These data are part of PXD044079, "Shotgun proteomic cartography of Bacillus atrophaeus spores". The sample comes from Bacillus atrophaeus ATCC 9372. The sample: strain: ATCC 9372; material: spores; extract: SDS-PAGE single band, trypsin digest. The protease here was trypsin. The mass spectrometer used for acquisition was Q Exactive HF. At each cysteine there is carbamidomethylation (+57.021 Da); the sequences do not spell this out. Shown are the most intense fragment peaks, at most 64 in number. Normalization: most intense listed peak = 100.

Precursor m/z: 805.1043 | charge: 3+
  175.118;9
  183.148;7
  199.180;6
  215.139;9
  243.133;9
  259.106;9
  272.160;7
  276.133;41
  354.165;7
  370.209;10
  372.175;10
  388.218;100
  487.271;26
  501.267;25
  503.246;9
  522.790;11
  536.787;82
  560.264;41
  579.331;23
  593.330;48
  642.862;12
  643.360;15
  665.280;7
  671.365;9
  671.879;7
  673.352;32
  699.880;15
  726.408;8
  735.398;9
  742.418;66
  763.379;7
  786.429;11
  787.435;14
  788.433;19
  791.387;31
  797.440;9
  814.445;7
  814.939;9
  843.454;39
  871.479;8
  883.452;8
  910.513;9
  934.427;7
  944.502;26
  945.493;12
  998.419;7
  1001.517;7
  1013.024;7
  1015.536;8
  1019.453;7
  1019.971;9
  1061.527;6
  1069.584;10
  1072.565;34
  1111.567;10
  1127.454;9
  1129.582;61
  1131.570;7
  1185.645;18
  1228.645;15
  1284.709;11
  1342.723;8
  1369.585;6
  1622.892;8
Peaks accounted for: {"y4": 388.218, "b10++": 536.787, "y13": 1129.582, "b11++": 593.330, "b2": 276.133, "y6": 560.264, "y9": 843.454, "b10": 1072.565, "y7": 673.352, "b7": 791.387, "y10": 944.502, "b9++": 501.267, "b11": 1185.645, "y14": 1228.645, "b12++ M+1": 643.360, "b14++": 699.880, "b12++": 642.862, "y8": 786.429, "b12": 1284.709, "y4-H2O": 370.209, "int. HHP": 372.175, "y23++": 1069.584, "y13-H2O": 1111.567, "y5": 503.246, "b15++": 735.398, "b13++": 671.365, "b2-NH3": 259.106, "y18": 1622.892, "b15-H2O++": 726.408, "y19-H2O++": 871.479, "y11": 1015.536, "b9": 1001.517, "y22++": 1013.024, "int. TGL": 272.160, "b17++": 814.445}
Suggested sequence: FQLAGHHPIALVGGATGLIGDPSGK [99%]
Modifications: none | Formula: C109H173N31O31 | Monoisotopic mass: 2412.2914 Da | Precursor mass error: -0.1 ppm | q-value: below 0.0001 | From protein: Tyrosine--tRNA ligase (tyrS, A0ABM5LZV2) | Protein positions: 59-83 | Organism: Bacillus atrophaeus | Observed mass: 2412.291 Da